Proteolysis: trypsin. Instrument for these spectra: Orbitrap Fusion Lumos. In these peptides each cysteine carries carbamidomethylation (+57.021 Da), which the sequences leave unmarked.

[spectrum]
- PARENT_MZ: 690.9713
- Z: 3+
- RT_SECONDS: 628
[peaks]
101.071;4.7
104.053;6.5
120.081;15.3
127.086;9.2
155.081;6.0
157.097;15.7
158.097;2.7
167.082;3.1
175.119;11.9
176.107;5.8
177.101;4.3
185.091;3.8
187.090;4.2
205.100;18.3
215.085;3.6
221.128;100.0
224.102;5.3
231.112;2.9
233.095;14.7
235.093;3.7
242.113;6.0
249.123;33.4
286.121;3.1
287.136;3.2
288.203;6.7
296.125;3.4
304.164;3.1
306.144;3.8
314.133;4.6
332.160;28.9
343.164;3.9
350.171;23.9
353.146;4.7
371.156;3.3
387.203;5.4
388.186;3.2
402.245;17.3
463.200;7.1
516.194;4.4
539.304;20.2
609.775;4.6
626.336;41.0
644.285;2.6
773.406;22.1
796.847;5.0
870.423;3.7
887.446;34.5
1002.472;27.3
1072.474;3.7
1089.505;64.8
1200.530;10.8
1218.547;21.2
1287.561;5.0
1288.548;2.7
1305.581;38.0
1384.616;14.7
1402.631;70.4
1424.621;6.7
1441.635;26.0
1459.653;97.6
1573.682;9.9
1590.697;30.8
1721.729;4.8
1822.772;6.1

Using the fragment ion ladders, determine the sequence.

Given a precursor m/z of 690.9713 and a charge of 3+, the neutral mass equals 2069.892 Da.

Start at 19.018 (water plus a proton) and follow the y series from the C-terminus:
y1 175.119: +156.101 = R
y2 288.203: +113.084 = L/I
y3 402.245: +114.042 = N
y4 539.304: +137.059 = H
y5 626.336: +87.032 = S
y6 773.406: +147.070 = F
y7 887.446: +114.040 = N
y8 1002.472: +115.026 = D
y9 1089.505: +87.033 = S
y10 1218.547: +129.042 = E
y11 1305.581: +87.034 = S
y12 1402.631: +97.050 = P
y13 1459.653: +57.022 = G
y14 1590.697: +131.044 = M
y15 1721.729: +131.032 = M
y16 1822.772: +101.043 = T
MH+ - last y ion: 248.13 = a gap that fits F + T (order open)

b series, reading in from the N-terminus, initial value a proton (1.007):
b2 249.123: +248.116 = a gap that fits F + T (order open)
b3 350.171: +101.048 = T

What the steps support is <248.116>TMMGPSESDNFSHNLR; they leave the rest open. L is written for L/I.

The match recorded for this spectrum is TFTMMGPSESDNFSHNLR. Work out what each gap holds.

The gap of 248.116 is TF, calculated 248.116.
Its calculated mass is 2069.894 Da, and the precursor gives 2069.892.

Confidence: 99%
Fragment matches: 175.119 y1, 288.203 y2, 402.245 y3, 539.304 y4, 626.336 y5, 773.406 y6, 387.203 y6++, 887.446 y7, 1002.472 y8, 1089.505 y9, 1218.547 y10, 609.775 y10++, 1305.581 y11, 1402.631 y12, 1459.653 y13, 1590.697 y14, 1721.729 y15, 1822.772 y16, 249.123 b2, 350.171 b3, 870.423 y7-NH3, 1072.474 y9-NH3, 1200.530 y10-H2O, 1287.561 y11-H2O, 1288.548 y11-NH3, 644.285 y11-H2O++, 1384.616 y12-H2O, 1441.635 y13-H2O, 231.112 b2-H2O, 332.160 b3-H2O, 463.200 b4-H2O, 221.128 a2, 127.086 internal-GP-CO, 155.081 internal-GP, 157.097 internal-PS-CO, 167.082 internal-PS-H2O, 185.091 internal-PS, 205.100 internal-TM-CO, 215.085 internal-TM-H2O, 224.102 internal-GPS-H2O, 233.095 internal-TM, 242.113 internal-GPS, 286.121 internal-MGP, 296.125 internal-PSE-H2O, 314.133 internal-PSE, 371.156 internal-GPSE, 516.194 internal-PSESD, 104.053 M immonium, 120.081 F immonium